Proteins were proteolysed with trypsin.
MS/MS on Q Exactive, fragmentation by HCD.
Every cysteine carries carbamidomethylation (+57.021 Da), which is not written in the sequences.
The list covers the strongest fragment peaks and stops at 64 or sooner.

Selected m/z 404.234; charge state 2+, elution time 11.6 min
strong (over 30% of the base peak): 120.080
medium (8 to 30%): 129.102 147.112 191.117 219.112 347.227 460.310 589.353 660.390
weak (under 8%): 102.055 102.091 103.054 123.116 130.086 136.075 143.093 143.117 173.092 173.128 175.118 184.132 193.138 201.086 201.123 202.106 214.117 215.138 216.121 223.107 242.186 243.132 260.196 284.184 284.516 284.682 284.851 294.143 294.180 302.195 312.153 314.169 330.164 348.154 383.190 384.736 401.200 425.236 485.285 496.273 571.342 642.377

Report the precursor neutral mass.
806.453 Da, obtained as 2 × (m/z − 1.00728).

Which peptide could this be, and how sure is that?
FAELSLK (confidence 99%)

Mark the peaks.
imm. F at 120.080, y6 at 660.390, a2 at 191.117, y5 at 589.353, y3 at 347.227, b2 at 219.112, y1 at 147.112, y4 at 460.310, y1-H2O at 129.102, y2 at 260.196, y5-H2O at 571.342, y1-NH3 at 130.086, internal-ELS-H2O at 312.153, internal-AE at 201.086, internal-LS-CO at 173.128, internal-AELS at 401.200, internal-LS at 201.123, internal-ELS at 330.164, internal-EL at 243.132, y6-H2O at 642.377, b3 at 348.154, internal-EL-CO at 215.138, internal-AEL at 314.169, imm. E at 102.055, y2-H2O at 242.186, internal-AE-CO at 173.092

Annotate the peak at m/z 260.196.
You are looking at y2 at m/z 260.196, which corresponds to the last 2 residues (LK), charge 1+.